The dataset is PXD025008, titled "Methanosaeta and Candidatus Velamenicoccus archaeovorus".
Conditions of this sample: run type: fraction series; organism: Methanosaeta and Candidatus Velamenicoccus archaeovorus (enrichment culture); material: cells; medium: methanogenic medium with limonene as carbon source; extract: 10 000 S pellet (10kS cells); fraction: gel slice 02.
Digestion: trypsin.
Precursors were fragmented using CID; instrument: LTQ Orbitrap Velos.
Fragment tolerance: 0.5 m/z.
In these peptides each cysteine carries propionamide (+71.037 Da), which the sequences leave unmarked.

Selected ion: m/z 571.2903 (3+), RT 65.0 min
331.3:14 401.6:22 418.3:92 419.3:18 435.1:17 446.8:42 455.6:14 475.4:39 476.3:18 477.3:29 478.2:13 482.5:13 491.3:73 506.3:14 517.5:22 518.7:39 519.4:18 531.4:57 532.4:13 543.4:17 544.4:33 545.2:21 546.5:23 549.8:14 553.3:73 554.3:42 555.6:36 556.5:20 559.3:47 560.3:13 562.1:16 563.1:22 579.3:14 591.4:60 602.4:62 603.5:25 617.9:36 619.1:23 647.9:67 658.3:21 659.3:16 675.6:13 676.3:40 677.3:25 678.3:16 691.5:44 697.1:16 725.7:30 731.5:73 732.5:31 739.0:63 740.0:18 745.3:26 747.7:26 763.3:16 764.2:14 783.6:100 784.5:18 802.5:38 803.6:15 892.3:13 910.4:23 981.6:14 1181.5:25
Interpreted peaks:
- y3, 331.3
- y4, 418.3
- y4 iso1, 419.3
- b8-H2O 2+, 446.8
- y9 2+, 475.4
- b9-H2O 2+, 482.5
- b9 2+, 491.3
- y10 2+, 518.7
- y5, 531.4
- y5 iso1, 532.4
- b11 2+, 591.4
- y6, 602.4
- y6 iso1, 603.5
- b12 2+, 647.9
- b6-H2O, 658.3
- b6, 676.3
- b13 2+, 691.5
- y7, 731.5
- y7 iso1, 732.5
- b7-H2O, 745.3
- y14 2+ or b14 2+, 747.7
- b7, 763.3
- b15 2+, 783.6
- y8, 802.5
- y8 iso1, 803.6
- b8, 910.4
- b9, 981.6
- b11, 1181.5
Candidate sequences:
#1 MSQESLSFAEALSLAK 99%
Formula: C74H122N18O26S
Monoisotopic mass: 1710.8498 Da
Precursor mass error: -0.4 ppm
Matched intensity: 56%
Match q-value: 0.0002
Observed mass: 1710.849 Da
Residues whose order the peaks leave open: M1-L6, L14-A15